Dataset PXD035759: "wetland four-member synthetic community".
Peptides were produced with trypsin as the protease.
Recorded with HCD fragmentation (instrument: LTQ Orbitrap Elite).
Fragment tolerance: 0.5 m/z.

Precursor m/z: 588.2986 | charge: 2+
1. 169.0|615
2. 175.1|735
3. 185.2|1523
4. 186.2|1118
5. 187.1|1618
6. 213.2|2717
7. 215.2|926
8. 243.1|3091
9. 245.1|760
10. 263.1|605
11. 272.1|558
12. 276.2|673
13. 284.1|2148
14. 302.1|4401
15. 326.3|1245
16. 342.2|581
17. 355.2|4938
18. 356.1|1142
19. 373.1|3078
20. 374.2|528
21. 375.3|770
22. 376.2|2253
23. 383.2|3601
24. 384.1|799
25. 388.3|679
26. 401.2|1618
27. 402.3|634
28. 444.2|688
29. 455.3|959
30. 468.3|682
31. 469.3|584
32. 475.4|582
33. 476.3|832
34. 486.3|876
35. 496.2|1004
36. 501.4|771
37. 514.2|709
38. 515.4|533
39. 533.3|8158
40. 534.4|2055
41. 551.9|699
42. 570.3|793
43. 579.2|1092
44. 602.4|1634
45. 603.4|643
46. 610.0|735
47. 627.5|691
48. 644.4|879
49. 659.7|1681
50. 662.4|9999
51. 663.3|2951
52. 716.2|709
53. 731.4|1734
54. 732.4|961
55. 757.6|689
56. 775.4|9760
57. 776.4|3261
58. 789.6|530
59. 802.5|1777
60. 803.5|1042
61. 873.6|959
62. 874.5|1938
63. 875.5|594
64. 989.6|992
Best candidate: EGDVLEGTVTR
Chance of being right: 0.99
Mods: none
Chemical formula: C48H82N14O20
Calculated monoisotopic mass: 1174.5830 Da
Backbone bonds with an ion: 9 of 10
Source protein: Ribosomal protein S1, putative (DVU_1469, Q72C15)
Measured neutral mass: 1174.583 Da
Residues whose order the peaks leave open: E1-G2
Peaks accounted for: 169.0 b2-H2O; 175.1 y1; 187.1 b2; 276.2 y2; 284.1 b3-H2O; 302.1 b3; 373.1 a4; 375.3 y3; 383.2 b4-H2O; 384.1 b4-H2O isotope; 388.3 y7++; 401.2 b4; 476.3 y4; 486.3 y9-H2O++ or a5; 496.2 b5-H2O; 514.2 b5; 533.3 y5; 534.4 y5 isotope; 579.2 p-H2O++; 644.4 y6-H2O; 662.4 y6; 663.3 y6 isotope; 757.6 y7-H2O; 775.4 y7; 776.4 y7 isotope; 874.5 y8; 875.5 y8 isotope; 989.6 y9